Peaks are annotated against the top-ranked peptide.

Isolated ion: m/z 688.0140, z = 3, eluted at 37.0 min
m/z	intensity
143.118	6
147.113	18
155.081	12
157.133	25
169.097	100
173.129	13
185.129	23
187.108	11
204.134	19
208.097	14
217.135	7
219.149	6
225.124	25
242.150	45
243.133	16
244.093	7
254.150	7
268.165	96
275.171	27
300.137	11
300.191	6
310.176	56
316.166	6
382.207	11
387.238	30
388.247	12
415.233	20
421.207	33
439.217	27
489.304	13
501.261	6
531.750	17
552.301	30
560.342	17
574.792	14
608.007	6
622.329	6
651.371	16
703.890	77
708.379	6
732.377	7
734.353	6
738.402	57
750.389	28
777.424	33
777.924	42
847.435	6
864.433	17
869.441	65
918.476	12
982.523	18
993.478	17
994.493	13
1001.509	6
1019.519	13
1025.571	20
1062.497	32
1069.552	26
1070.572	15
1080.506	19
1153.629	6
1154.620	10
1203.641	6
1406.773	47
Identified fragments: {"147.113": "y1", "310.176": "y2", "439.217": "y3", "552.301": "y4", "651.371": "y5", "738.402": "y6", "869.441": "y7", "982.523": "y8", "1069.552": "y9", "185.129": "b2", "622.329": "b7", "750.389": "b8", "864.433": "b9", "993.478": "b10", "1080.506": "b11", "421.207": "y3-H2O", "732.377": "b8-H2O", "1062.497": "b11-H2O", "531.750": "b11-H2O 2+", "157.133": "a2", "300.191": "int. SVI"}
Match: LAVGHGSQNESLMSVIEYK (0.99)
Modifications: none
Chemical formula: C89H144N24O30S
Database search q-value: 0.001
Precursor neutral mass: 2061.020 Da
Cleavage: one end was not made by the enzyme

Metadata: Organism of origin: Salmonella enterica subsp. enterica serovar Cerro. Digest: trypsin. Mass spectrometer: Q Exactive.